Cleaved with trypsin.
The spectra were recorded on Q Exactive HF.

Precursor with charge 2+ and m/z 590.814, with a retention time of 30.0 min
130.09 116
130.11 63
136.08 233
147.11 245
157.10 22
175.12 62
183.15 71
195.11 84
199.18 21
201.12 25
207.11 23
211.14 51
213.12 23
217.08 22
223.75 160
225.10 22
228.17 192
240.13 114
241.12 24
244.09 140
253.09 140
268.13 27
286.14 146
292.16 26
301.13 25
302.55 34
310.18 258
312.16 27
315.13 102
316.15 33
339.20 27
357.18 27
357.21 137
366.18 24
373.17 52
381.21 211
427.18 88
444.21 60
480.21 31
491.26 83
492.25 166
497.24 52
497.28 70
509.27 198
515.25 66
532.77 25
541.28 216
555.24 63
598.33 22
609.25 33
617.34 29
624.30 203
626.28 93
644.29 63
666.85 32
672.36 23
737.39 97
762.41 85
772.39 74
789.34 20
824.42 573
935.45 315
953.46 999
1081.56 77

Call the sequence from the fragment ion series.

Since the precursor at m/z 590.814 has charge 2+, its neutral mass is 1179.613 Da.

y ladder as read from the C-terminus, with water plus a proton (19.018) as the base:
y1 147.11: +128.09 = K
y2 310.18: +163.07 = Y
y3 381.21: +71.03 = A
y4 509.27: +128.06 = Q
y5 624.30: +115.03 = D
y6 737.39: +113.09 = L/I
y7 824.42: +87.03 = S
y8 953.46: +129.04 = E
y9 1081.56: +128.10 = K
Last y ion to whole peptide (MH+): 99.06 = V

Beginning at a proton (1.007), read the b ions from the N-terminus:
b2 228.17: +227.16 = a gap that may be K + V (this step gives no order)
b3 357.21: +129.04 = E
b? 672.36: +315.15 = a stretch of undetermined residues

VKESIDQAYK, calculated mass 1179.614 Da, is the peptide that was matched. The steps do not tell L from I, so the letters chosen there are not shown by the ladders.

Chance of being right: 0.99
Peak assignments: 130.09 is y1-NH3+ | 136.08 is imm Y | 147.11 is y1+ | 201.12 is SI internal | 211.14 is b2-NH3+ | 217.08 is ES internal | 228.17 is b2+ | 244.09 is DQ internal | 292.16 is y2-H2O+ | 310.18 is y2+ | 315.13 is DQA internal | 316.15 is SID internal | 339.20 is b3-H2O+ | 357.18 is IDQ internal | 357.21 is b3+ | 381.21 is y3+ | 444.21 is SIDQ internal | 491.26 is y4-H2O+ | 492.25 is y4-NH3+ | 509.27 is y4+ | 532.77 is y9-NH3++ | 541.28 is y9++ | 624.30 is y5+ | 672.36 is b6+ | 737.39 is y6+ | 824.42 is y7+ | 935.45 is y8-H2O+ | 953.46 is y8+ | 1081.56 is y9+